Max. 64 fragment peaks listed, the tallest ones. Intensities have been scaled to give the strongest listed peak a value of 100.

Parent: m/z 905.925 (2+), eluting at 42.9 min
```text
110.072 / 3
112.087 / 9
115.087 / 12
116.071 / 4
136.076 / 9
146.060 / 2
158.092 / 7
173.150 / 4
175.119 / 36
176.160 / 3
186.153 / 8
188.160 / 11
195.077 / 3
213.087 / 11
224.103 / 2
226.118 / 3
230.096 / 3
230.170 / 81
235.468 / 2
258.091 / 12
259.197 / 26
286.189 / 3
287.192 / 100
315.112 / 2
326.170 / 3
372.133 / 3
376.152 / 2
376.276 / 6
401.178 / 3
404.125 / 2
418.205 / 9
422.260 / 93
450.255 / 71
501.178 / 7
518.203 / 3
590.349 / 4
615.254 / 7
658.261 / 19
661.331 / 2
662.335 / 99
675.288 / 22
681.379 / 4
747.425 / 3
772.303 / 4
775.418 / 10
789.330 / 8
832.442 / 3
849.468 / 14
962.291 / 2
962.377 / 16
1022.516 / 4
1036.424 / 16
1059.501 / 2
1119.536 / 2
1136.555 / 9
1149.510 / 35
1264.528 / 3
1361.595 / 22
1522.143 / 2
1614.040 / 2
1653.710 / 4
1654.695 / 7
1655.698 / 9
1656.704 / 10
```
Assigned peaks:
y1	175.119
y4	418.205
y6	675.288
y7	789.330
y9	1036.424
y10	1149.510
y11	1264.528
y12	1361.595
b1	287.192
b2	450.255
b4	662.335
b5	775.418
b6	832.442
b7	1022.516
b8	1136.555
y1-NH3	158.092
y4-NH3	401.178
y6-NH3	658.261
y7-NH3	772.303
y8-NH3	962.377
b8-NH3	1119.536
a1	259.197
a2	422.260
a5	747.425
internal PD	213.087
internal PC(cam)-CO	230.096
internal PC(cam)	258.091
internal PC(cam)G	315.112
internal PDI	326.170
internal NPC(cam)	372.133
internal YPD	376.152
internal C(cam)GGE	404.125
internal PC(cam)GGE	501.178
immonium R-NH3	112.087
immonium Y	136.076
intact tag	230.170
First choice: (tmt)-GYPDIGW(kyn)NPC(cam)GGER
Estimated probability: 0.90
Calculated mass: 1809.8307 Da; Matched intensity: 85%; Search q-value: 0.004; From protein: Ryanodine receptor 1 (Ryr1, E9PZQ0); Residues: 2318-2331; Species: Mus musculus

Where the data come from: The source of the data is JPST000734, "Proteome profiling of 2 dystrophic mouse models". The sample comes from Mus musculus. Sample details: strain: C57BL/6 background; material: tibialis anterior muscle; health: mixed: healthy and Duchenne muscular dystrophy models; time: 80 weeks of age; multiplexed genotypes: wild type, mdx, mdx52 (3 mice each); fraction: IEF fraction 36. Digestion enzyme: trypsin. Precursors were fragmented using HCD; instrument: Q Exactive.